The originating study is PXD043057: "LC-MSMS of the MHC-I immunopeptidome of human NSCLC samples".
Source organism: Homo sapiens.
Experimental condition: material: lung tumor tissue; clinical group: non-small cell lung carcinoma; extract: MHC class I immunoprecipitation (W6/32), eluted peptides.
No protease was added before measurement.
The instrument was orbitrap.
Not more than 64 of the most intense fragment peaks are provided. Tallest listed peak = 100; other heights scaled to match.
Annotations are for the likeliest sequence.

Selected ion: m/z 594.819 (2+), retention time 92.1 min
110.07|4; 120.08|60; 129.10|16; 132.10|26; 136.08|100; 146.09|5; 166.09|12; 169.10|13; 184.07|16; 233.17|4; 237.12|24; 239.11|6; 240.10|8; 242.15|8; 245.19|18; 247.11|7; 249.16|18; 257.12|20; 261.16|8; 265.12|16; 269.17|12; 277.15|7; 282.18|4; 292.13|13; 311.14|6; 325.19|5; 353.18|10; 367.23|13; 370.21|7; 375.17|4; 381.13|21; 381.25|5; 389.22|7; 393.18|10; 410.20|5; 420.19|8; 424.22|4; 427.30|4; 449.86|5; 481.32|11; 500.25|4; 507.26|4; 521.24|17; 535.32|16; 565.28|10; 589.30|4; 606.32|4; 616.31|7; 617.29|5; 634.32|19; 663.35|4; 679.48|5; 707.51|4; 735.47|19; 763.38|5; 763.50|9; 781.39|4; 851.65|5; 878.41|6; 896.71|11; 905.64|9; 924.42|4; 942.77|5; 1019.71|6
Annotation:
132.10 → y1
245.19 → y2
265.12 → b2
393.18 → b3
521.24 → b4
634.32 → b5
781.39 → b6
247.11 → b2-H2O
375.17 → b3-H2O
616.31 → b5-H2O
617.29 → b5-NH3
763.38 → b6-H2O
237.12 → a2
606.32 → a5
233.17 → internal LF-CO
242.15 → internal QL
249.16 → internal YL-CO
257.12 → internal QQ
261.16 → internal LF
277.15 → internal YL
292.13 → internal YQ
311.14 → internal FY
370.21 → internal QQL
389.22 → internal QLF
420.19 → internal YQQ
424.22 → internal LFY
120.08 → imm F
136.08 → imm Y
Peptide call: TYQQLFYLL
P(correct): 0.99
Lower-ranked matches: none
Calculated mass: 1187.6227 Da
Bond coverage: 7 of 8
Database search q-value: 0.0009
From protein: Ras GTPase-activating-like protein IQGAP2 (IQGAP2, Q13576)
Residues: 884-892